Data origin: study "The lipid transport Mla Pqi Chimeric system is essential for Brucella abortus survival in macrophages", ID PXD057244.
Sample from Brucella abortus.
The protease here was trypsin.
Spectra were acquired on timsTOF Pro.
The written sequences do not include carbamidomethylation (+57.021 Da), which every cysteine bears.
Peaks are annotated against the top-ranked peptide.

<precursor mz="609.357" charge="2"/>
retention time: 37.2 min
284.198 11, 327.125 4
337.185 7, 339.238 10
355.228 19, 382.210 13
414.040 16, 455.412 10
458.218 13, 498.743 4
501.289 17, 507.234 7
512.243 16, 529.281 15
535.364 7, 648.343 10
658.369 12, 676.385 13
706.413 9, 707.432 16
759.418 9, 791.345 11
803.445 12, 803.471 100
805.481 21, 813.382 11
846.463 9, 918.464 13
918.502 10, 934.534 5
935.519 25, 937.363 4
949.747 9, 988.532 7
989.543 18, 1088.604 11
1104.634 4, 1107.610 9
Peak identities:
  803.471 y7
  529.281 int(PGNIF)
  382.210 int(PGNI)
  284.198 b3
  706.413 y6
  535.364 y4
  934.534 y8
  1104.634 y10
Top hit: IGIMPGNIFKK (confident)
Modifications: none
Bonds covered: 5 of 10
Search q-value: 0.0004
From protein: Succinate--CoA ligase [ADP-forming] subunit alpha (sucD, Q57AX3)
Observed mass: 1216.699 Da
Order not fixed by the main ion series: G2-I3, G6-N7, I8-K11